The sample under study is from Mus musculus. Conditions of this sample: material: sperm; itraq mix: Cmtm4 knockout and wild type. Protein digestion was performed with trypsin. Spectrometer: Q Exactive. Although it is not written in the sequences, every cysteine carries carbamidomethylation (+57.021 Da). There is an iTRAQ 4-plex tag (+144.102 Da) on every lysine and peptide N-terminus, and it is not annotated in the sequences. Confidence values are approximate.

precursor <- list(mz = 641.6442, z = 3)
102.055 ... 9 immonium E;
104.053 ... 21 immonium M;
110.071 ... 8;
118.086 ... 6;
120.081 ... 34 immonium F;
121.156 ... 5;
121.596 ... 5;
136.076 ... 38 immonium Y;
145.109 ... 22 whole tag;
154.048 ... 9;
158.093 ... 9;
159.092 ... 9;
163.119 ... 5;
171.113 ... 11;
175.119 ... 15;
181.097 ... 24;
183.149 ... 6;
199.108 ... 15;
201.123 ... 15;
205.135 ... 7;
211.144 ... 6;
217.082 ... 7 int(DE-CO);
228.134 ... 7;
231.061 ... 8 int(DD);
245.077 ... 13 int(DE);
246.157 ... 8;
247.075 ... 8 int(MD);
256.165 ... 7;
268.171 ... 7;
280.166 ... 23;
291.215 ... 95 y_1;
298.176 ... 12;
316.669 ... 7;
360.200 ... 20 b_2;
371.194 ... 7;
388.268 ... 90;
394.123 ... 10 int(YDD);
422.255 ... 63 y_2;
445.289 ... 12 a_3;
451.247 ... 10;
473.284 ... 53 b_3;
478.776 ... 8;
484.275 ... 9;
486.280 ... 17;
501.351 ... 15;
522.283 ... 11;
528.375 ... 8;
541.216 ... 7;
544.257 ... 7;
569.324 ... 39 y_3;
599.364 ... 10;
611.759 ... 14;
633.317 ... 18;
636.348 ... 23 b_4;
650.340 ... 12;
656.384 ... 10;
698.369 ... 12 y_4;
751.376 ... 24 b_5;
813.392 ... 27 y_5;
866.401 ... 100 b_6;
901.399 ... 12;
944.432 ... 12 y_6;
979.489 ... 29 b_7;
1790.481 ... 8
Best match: SQLYDDLMDEFMK - confident
Modified residues: only the fixed ones
Elemental formula: C79[13C]6H131N17[15N]2O27S2
Calculated monoisotopic mass: 1921.9045 Da
Precursor error: +3.2 ppm
Share of listed intensity explained: 58%
Backbone bonds with an ion: 11 of 12
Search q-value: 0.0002
Source protein: NAD-dependent malic enzyme, mitochondrial (Me2, Q99KE1)
Position in protein: 228-240
Species: Mus musculus
Residues whose order the peaks leave open: S1-Q2